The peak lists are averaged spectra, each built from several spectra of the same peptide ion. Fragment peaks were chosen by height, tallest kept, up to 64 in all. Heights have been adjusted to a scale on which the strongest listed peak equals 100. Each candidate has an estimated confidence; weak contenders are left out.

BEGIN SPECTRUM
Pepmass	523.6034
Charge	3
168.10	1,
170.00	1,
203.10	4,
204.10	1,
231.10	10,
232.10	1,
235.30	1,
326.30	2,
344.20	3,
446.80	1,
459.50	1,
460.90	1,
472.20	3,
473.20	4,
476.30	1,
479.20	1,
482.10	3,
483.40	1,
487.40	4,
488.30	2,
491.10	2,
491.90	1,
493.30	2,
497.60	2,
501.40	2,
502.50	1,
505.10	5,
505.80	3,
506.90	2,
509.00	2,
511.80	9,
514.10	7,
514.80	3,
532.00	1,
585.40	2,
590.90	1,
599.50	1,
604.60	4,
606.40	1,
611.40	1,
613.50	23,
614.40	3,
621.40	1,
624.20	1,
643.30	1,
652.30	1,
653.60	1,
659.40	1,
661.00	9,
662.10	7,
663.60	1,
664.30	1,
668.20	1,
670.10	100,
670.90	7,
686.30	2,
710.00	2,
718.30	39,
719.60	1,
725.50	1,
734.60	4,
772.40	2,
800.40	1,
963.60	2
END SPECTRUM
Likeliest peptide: TELYVYNTLTHSK (prob. 99%)
Formula: C71H109N17O23
Calculated monoisotopic mass: 1567.7882 Da
Protein's organism: Schizosaccharomyces pombe
Order taken from the database: Y4-V5, Y6-N7, T8-L9, T10-K13
Fragment annotation:
a2	203.10
b2	231.10
b3	344.20
y4	472.20
y8-H2O++	473.20
y8++	482.10
y10++	613.50
y11-H2O++	661.00
y11++	670.10
y6	686.30
y12++	734.60

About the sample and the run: The sample was prepared from Schizosaccharomyces pombe. Fragmentation by CID. Fragments were measured at unit resolution, so match them within 0.5 m/z.